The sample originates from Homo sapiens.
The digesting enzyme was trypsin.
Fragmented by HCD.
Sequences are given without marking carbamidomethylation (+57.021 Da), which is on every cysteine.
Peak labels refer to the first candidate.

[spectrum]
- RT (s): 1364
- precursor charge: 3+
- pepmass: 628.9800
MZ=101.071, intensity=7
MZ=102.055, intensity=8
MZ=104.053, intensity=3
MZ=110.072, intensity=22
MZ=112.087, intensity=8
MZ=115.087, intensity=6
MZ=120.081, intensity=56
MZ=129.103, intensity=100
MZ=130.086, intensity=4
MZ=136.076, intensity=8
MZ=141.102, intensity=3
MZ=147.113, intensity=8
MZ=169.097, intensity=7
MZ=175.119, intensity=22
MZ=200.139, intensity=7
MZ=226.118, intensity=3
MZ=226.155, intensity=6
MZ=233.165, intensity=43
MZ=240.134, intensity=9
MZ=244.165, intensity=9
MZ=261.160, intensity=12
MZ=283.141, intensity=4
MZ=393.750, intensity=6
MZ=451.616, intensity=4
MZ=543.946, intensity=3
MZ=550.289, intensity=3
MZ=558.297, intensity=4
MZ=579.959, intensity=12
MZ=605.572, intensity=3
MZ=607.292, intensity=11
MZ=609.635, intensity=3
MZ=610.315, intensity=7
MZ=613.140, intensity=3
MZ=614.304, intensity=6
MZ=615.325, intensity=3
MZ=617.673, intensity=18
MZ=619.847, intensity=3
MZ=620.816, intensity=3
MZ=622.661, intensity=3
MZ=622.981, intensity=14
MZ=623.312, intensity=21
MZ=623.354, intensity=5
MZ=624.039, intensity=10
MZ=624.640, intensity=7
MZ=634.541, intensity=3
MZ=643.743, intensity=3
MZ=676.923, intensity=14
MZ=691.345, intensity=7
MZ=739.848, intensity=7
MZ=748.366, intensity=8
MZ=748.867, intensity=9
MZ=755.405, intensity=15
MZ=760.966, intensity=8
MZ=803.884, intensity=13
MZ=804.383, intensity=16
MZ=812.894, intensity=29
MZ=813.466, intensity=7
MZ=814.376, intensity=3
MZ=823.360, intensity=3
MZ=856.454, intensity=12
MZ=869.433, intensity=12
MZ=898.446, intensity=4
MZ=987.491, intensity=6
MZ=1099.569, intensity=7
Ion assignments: 102.06 E immonium, 104.05 M immonium, 110.07 H immonium, 112.09 R-NH3 immonium, 120.08 F immonium, 129.10 y1-H2O, 130.09 y1-NH3, 136.08 Y immonium, 147.11 y1, 233.17 a2, 261.16 b2, 558.30 y9 2+, 579.96 y14 3+, 614.30 y10-NH3 2+, 622.98 p-H2O 3+, 623.31 p-NH3 3+, 691.35 y11 2+, 739.85 y12-NH3 2+, 748.37 y12 2+, 748.87 y12 2+ 13C, 755.41 y6, 803.88 y13-H2O 2+, 804.38 y13-NH3 2+, 812.89 y13 2+, 856.45 y7, 869.43 y14 2+, 898.45 b7, 987.49 y8
Possible identities:
  FLENHEKMTSTTRYK (almost certain, 99%)
Modifications: none; Elemental formula: C82H129N23O26S; Mass error: -1.0 ppm; Matched intensity: 67%; Protein's organism: Homo sapiens